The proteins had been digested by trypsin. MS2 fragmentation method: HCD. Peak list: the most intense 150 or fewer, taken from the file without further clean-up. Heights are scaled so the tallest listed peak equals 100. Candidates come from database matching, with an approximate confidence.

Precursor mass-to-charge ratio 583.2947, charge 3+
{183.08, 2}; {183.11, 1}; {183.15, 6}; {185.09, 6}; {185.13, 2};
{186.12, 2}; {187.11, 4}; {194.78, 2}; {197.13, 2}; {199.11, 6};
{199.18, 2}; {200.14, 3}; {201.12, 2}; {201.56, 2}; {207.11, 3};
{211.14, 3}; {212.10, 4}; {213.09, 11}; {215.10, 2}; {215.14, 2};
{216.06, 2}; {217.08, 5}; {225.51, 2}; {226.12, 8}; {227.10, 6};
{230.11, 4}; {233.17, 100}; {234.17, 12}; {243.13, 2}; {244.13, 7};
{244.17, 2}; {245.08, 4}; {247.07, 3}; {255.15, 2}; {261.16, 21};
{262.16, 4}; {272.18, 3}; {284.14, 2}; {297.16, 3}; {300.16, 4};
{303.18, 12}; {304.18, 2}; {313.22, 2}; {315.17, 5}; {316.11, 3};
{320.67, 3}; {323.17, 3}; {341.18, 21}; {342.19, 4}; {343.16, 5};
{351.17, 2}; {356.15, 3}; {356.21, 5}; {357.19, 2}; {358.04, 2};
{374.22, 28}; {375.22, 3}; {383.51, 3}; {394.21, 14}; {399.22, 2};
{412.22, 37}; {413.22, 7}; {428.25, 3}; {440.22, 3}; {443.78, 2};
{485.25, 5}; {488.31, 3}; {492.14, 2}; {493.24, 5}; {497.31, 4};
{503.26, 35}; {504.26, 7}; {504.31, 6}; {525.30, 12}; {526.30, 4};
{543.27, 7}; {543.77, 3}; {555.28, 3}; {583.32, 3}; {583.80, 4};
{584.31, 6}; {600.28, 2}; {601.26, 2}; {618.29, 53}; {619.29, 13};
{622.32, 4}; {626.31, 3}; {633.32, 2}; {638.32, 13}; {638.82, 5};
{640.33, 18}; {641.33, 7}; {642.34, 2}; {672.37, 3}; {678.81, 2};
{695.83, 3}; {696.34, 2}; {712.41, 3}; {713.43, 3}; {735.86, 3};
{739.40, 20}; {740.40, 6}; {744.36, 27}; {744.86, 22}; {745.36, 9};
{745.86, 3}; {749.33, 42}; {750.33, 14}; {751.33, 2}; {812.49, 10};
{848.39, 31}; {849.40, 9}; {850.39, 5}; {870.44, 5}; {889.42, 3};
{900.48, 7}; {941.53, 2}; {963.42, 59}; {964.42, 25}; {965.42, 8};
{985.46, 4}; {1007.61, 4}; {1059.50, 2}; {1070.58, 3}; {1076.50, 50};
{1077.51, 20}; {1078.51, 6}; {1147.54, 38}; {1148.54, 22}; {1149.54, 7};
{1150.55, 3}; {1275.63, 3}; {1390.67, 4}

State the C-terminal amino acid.
R (arginine).

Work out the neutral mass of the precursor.
Neutral mass = 3 × (m/z − 1.00728) = 1746.862 Da.

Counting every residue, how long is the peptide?
Residue count: 16.

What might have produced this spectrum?
FLPDKAIDVMDEAGAR [near certain]

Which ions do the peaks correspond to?
| m/z | ion |
|---|---|
| 183.15 | internal LP-CO |
| 185.09 | internal PD-CO |
| 185.13 | internal AI |
| 187.11 | internal DV-CO |
| 200.14 | internal KA |
| 211.14 | internal LP |
| 213.09 | internal PD |
| 215.10 | internal DV |
| 217.08 | internal DE-CO |
| 233.17 | a2 |
| 234.17 | a2 isotope |
| 244.13 | internal DK |
| 245.08 | internal DE |
| 247.07 | internal MD |
| 261.16 | b2 |
| 262.16 | b2 isotope |
| 300.16 | internal AID |
| 303.18 | y3 |
| 304.18 | y3 isotope |
| 315.17 | internal DKA |
| 316.11 | internal DEA |
| 341.18 | internal PDK |
| 342.19 | internal PDK isotope |
| 356.21 | y4-H2O |
| 357.19 | y4-NH3 |
| 374.22 | y4 |
| 375.22 | y4 isotope |
| 399.22 | internal AIDV |
| 412.22 | internal PDKA |
| 413.22 | internal PDKA isotope |
| 428.25 | internal DKAI |
| 485.25 | y5-H2O |
| 503.26 | y5 |
| 504.26 | y5 isotope |
| 525.30 | internal PDKAI |
| 526.30 | internal PDKAI isotope |
| 600.28 | y6-H2O |
| 601.26 | y6-NH3 |
| 618.29 | y6 |
| 619.29 | y6 isotope |
| 638.32 | y12(2+) |
| 638.82 | y12(2+) isotope |
| 640.33 | internal PDKAID |
| 641.33 | internal PDKAID isotope |
| 642.34 | internal PDKAID 2nd isotope |
| 672.37 | b6 |
| 695.83 | y13(2+) |
| 696.34 | y13(2+) isotope |
| 744.36 | y14(2+) |
| 744.86 | y14(2+) isotope |
| 745.36 | y14(2+) 2nd isotope |
| 745.86 | y14(2+) 3rd isotope |
| 749.33 | y7 |
| 750.33 | y7 isotope |
| 751.33 | y7 2nd isotope |
| 848.39 | y8 |
| 849.40 | y8 isotope |
| 900.48 | b8 |
| 963.42 | y9 |
| 964.42 | y9 isotope |
| 965.42 | y9 2nd isotope |
| 1076.50 | y10 |
| 1077.51 | y10 isotope |
| 1078.51 | y10 2nd isotope |
| 1147.54 | y11 |
| 1148.54 | y11 isotope |
| 1149.54 | y11 2nd isotope |
| 1150.55 | y11 3rd isotope |
| 1275.63 | y12 |
| 1390.67 | y13 |

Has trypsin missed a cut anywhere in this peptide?
The chain stayed uncut after K5, which makes 1.